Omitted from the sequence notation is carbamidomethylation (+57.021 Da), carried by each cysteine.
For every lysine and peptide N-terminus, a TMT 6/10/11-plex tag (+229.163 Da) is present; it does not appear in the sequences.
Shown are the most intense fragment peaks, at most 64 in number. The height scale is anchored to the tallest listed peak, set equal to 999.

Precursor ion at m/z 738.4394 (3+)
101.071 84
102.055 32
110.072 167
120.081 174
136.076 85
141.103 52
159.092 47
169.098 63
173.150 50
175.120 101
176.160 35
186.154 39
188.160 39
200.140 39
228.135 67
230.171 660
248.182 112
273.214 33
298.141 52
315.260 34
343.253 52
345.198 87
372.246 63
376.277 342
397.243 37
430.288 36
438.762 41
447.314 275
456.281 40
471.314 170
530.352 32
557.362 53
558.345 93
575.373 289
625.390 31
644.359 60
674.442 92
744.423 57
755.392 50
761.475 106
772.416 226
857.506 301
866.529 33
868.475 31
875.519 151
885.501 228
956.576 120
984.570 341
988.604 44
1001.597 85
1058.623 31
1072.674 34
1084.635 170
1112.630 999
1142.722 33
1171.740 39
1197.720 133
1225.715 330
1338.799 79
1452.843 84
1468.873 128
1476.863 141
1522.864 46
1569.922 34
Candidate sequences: {"REEQIVQLLNSVQAK": 0.99}
PTMs: only the fixed ones; Precursor mass error: +0.8 ppm; Share of listed intensity explained: 71%; Backbone bonds with an ion: 12 of 14; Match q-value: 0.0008; Measured neutral mass: 2212.296 Da; Order taken from the database: R1-E3
Marked peaks:
101.071 84 immonium Q
102.055 32 immonium E
110.072 167 unknown
120.081 174 unknown
136.076 85 unknown
141.103 52 unknown
159.092 47 unknown
169.098 63 unknown
173.150 50 unknown
175.120 101 unknown
176.160 35 unknown
186.154 39 unknown
188.160 39 unknown
200.140 39 int VQ-CO
228.135 67 int VQ
230.171 660 whole tag
248.182 112 unknown
273.214 33 unknown
298.141 52 unknown
315.260 34 unknown
343.253 52 unknown
345.198 87 unknown
372.246 63 unknown
376.277 342 y1
397.243 37 unknown
430.288 36 y2-NH3
438.762 41 unknown
447.314 275 y2
456.281 40 unknown
471.314 170 unknown
530.352 32 unknown
557.362 53 y3-H2O
558.345 93 y3-NH3
575.373 289 y3
625.390 31 unknown
644.359 60 b3
674.442 92 y4
744.423 57 a4
755.392 50 b4-NH3
761.475 106 y5
772.416 226 b4
857.506 301 y6-H2O
866.529 33 unknown
868.475 31 b5-NH3
875.519 151 y6
885.501 228 b5
956.576 120 a6
984.570 341 b6
988.604 44 y7
1001.597 85 unknown
1058.623 31 unknown
1072.674 34 unknown
1084.635 170 a7
1112.630 999 b7
1142.722 33 unknown
1171.740 39 unknown
1197.720 133 a8
1225.715 330 b8
1338.799 79 b9
1452.843 84 b10
1468.873 128 unknown
1476.863 141 unknown
1522.864 46 unknown
1569.922 34 unknown

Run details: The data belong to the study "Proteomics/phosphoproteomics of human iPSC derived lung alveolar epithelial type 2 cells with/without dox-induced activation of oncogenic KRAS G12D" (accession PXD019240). Source organism: Homo sapiens. Sample conditions: strain: iPSC line with NKX2-1 GFP and SFTPC tdTomato reporters; material: iPSC-derived alveolar epithelial type 2 cells; genotype: doxycycline-inducible KRAS G12D in AAVS1; extract: whole proteome; tmt mix: doxycycline vs vehicle. Digest: trypsin. Source instrument: Q Exactive HF-X. Charge deconvolution was applied to those fragments whose charge was readable.